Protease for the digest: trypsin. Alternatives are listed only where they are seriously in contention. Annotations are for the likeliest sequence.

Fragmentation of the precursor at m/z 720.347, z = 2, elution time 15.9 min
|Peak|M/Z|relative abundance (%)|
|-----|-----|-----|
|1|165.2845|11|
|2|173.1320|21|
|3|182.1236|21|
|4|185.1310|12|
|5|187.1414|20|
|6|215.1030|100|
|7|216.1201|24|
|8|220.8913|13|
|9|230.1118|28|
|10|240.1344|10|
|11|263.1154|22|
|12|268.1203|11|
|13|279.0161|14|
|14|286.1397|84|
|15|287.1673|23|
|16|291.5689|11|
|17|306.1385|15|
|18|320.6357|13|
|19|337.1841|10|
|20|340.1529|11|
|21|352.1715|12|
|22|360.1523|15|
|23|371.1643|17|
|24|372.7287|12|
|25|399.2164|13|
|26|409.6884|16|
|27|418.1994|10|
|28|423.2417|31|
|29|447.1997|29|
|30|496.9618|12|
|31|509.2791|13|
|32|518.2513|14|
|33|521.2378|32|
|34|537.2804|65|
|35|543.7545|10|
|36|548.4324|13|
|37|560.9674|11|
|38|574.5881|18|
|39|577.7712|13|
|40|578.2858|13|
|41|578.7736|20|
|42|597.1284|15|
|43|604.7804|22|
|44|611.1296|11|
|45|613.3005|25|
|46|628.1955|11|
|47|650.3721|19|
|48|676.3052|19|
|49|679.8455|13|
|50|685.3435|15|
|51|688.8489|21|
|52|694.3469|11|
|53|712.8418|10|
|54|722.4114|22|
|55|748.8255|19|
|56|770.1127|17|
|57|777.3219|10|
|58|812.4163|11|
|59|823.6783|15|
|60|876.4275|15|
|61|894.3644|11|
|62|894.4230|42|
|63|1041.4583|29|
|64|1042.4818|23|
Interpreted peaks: y3 +FTR (423.2417); y4 +N (537.2804); y5 +I (650.3721); y7 +DE (894.4230); y8 +M[Oxidation] (1041.4583); y8++ (521.2378); y9++ +L (577.7712); y10++ +A (613.3005); b2 +VD (215.1030); b3 +A (286.1397); b4 +L (399.2164); y7-H2O (876.4275); y10-NH3++ (604.7804); b3-H2O (268.1203)
Potential peptides:
#1 VDALM[Oxidation]DEINFTR: confident
Calculated mass: 1438.6762 Da | Bond coverage: 7 of 11 | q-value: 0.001 | Order taken from the database: V1-D2, D6-E7, F10-R12